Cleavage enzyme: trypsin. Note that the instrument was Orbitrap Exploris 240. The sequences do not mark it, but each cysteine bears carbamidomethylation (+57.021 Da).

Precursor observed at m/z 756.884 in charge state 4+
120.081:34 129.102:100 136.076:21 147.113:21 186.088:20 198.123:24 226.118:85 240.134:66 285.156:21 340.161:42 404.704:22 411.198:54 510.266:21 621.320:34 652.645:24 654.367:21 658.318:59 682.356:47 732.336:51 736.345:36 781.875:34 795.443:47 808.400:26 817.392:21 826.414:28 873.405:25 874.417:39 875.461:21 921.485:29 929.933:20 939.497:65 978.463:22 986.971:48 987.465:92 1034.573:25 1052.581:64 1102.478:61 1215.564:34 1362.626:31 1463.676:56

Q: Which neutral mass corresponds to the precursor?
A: (m/z − 1.00728) × 4 = 3023.507 Da.

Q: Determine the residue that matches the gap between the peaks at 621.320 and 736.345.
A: A difference of 115.025 is observed; it matches aspartate (D), residue mass 115.027.

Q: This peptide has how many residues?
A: Peptide length = 28 residues.

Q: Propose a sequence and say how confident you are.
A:
- EKPPGM(+15.99)IGILPQNAVTFIDNHDTGSTQK - 95%

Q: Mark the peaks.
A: 129.102 -> y1-H2O; 987.465 -> y18^2 iso1; 226.118 -> PQ internal; 240.134 -> b2-H2O; 939.497 -> b9; 1052.581 -> b10; 1102.478 -> y10; 658.318 -> y18^3; 1463.676 -> y13; 411.198 -> PQNA internal; 732.336 -> y13^2; 986.971 -> y18^2; 340.161 -> PQN internal; 874.417 -> y16^2; 736.345 -> y7; 120.081 -> imm F; 621.320 -> y6; 1215.564 -> y11; 781.875 -> y14^2; 1362.626 -> y12; 921.485 -> b9-H2O; 826.414 -> b8; 808.400 -> b8-H2O; 1034.573 -> b10-H2O; 873.405 -> y8; 198.123 -> PQ-CO internal; 978.463 -> y18-NH3^2; 404.704 -> b8-H2O^2; 147.113 -> y1; 510.266 -> PQNAV internal; 817.392 -> y15^2; 285.156 -> NAV internal; 929.933 -> y17-NH3^2; 186.088 -> NA internal

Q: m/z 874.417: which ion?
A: Identity of m/z 874.417: y16^2 - the last 16 residues (NAVTFIDNHDTGSTQK), charge 2+.

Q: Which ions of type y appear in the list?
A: y1, y6, y7, y8, y10, y11, y12, y13, y14, y15, y16 and y18.

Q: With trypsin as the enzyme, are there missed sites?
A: The peptide contains none.

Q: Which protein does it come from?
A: Alpha-amylase (OLEA9_A096404, A0A8S0RI73), residues 290 to 317 (not unique: other genes encoding it, 1).